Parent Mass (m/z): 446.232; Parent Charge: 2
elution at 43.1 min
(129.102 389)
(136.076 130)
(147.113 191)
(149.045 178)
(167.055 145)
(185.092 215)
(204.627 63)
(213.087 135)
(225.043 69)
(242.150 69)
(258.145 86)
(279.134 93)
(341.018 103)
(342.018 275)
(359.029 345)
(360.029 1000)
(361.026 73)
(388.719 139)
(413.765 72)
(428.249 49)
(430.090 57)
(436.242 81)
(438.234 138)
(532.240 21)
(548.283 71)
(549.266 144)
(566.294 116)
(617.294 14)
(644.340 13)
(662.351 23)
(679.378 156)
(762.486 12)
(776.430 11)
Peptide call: DPLQYQK
P(correct): 0.99
Modifications: none; Matched intensity: 42%; Measured neutral mass: 890.449 Da
Peak identities:
- y1 +K, 147.113
- y3 +YQ, 438.234
- y4 +Q, 566.294
- y5 +L, 679.378
- y6 +P, 776.430
- y6++, 388.719
- b2 +DP, 213.087
- b5 +LQY, 617.294
- y1-H2O, 129.102
- y2-NH3, 258.145
- y4-H2O, 548.283
- y4-NH3, 549.266
- y5-NH3, 662.351
- a2, 185.092
- Y immonium, 136.076

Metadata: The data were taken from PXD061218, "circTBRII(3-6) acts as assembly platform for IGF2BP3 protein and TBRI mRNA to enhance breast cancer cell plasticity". The sample was sourced from Homo sapiens. The study asks how a circular RNA from the TGF-β type II receptor gene, circTGFBR2(3-6), enhances TGF-β/SMAD signalling and EMT in breast cancer cells. To find its protein partners, MDA-MB-231 cell lysates were pulled down with a biotinylated probe against the circRNA back-splice junction or a LacZ control probe, and the captured proteins were identified by mass spectrometry. The deposited run is a single combined search result. Digestion was done with trypsin. Setup: Orbitrap Exploris 480, HCD.